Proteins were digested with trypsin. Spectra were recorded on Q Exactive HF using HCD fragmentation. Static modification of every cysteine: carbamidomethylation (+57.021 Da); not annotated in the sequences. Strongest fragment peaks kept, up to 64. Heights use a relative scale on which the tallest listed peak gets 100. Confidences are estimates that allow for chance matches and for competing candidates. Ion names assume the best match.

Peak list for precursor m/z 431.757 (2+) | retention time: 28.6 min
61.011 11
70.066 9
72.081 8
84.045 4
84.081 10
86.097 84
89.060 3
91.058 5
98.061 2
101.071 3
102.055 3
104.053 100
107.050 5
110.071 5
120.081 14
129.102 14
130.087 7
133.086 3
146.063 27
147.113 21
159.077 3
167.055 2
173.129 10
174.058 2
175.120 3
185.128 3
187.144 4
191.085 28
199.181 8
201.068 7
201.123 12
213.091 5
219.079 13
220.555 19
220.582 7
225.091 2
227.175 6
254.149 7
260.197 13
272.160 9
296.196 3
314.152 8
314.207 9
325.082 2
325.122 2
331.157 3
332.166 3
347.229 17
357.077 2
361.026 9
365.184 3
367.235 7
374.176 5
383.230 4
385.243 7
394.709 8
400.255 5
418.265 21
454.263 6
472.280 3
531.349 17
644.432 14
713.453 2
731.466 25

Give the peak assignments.
y1 +K at 147.113, y2 +L at 260.197, y3 +S at 347.229, y4 +A at 418.265, y5 +L at 531.349, y6 +L at 644.432, y7 +S at 731.466, b2 +MS at 219.079, b3 +L at 332.166, y1-H2O at 129.102, y1-NH3 at 130.087, y4-H2O at 400.255, y4-NH3 2+ at 201.123, y6-NH3 2+ at 314.207, y7-H2O at 713.453, b2-H2O at 201.068, b3-H2O at 314.152, a2 at 191.085, internal AS at 159.077, internal LA at 185.128, internal LL-CO at 199.181, internal LL at 227.175, internal LAS-H2O at 254.149, internal LAS at 272.160, internal SLLA at 385.243, immonium K-NH3 at 84.081, immonium L/I at 86.097, immonium M at 104.053

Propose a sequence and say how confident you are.
MSLLASLK, 99%